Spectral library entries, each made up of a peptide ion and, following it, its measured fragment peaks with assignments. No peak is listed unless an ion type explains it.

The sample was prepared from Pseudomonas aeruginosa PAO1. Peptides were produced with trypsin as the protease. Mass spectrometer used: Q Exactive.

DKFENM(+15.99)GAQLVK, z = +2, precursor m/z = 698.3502
226.119	100.0 (b(2)-H2O)
244.128	60.2 (b(2))
246.181	44.1 (y(2))
359.264	15.5 (y(3))
373.186	37.1 (b(3)-H2O)
391.197	46.8 (b(3))
520.239	19.4 (b(4))
615.377	33.4 (y(6))
666.350	51.6 (p-CH4SO++)
812.459	22.2 (y(8)-CH4SO)
876.457	19.0 (y(8))
941.507	44.6 (y(9)-CH4SO)
1005.505	14.7 (y(9))
1037.433	35.7 (b(9))
1088.565	55.0 (y(10)-CH4SO)
1150.516	34.7 (b(10))
1152.564	52.1 (y(10))
Match probability: 0.99

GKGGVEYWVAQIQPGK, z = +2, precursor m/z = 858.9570
159.091	3.4 (imm. W)
186.124	15.0 (b(2))
200.103	2.7 (int. AQ)
204.134	19.2 (y(2))
214.118	3.6 (int. GGV)
242.149	2.9 (int. QI)
283.175	5.1 (y(3)-H2O)
299.169	2.9 (int. VAQ)
300.164	3.0 (b(4))
301.187	100.0 (y(3))
313.186	4.4 (int. AQI)
399.235	6.5 (b(5))
411.235	13.5 (y(4)-H2O)
412.221	16.4 (y(4)-NH3)
429.247	6.5 (y(4))
542.330	4.2 (y(5))
741.427	11.3 (y(7))
840.497	5.6 (y(8))
976.482	4.7 (b(9))
1026.580	11.0 (y(9))
1175.567	5.5 (b(11))
1416.710	10.6 (b(13))
1417.724	16.1 (y(12))
1531.801	4.3 (y(14))
Match probability: 0.99

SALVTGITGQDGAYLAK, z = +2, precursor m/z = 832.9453
159.076	22.7 (b(2))
185.128	3.0 (int. AL)
201.124	4.6 (y(2)-NH3)
215.139	5.9 (int. IT)
218.150	12.1 (y(2))
240.134	2.9 (int. VTG-H2O)
244.093	2.8 (int. QD)
258.144	6.2 (int. VTG)
272.160	100.0 (b(3))
277.153	3.5 (int. YL)
292.126	3.7 (int. GAY)
314.207	4.6 (y(3)-NH3)
331.234	10.9 (y(3))
343.233	17.1 (a(4))
353.218	4.6 (b(4)-H2O)
371.229	14.6 (b(4))
373.208	5.2 (int. TGIT)
402.160	3.9 (int. TGQD)
472.280	4.0 (b(5))
494.294	19.9 (y(4))
511.284	10.7 (b(6)-H2O)
529.295	10.5 (b(6))
622.355	27.1 (y(6))
624.373	4.3 (b(7)-H2O)
737.384	11.0 (y(7))
922.457	39.1 (y(9))
1023.507	51.4 (y(10))
1136.587	6.0 (y(11))
1193.606	30.2 (y(12))
1294.665	44.7 (y(13))
Match probability: 0.99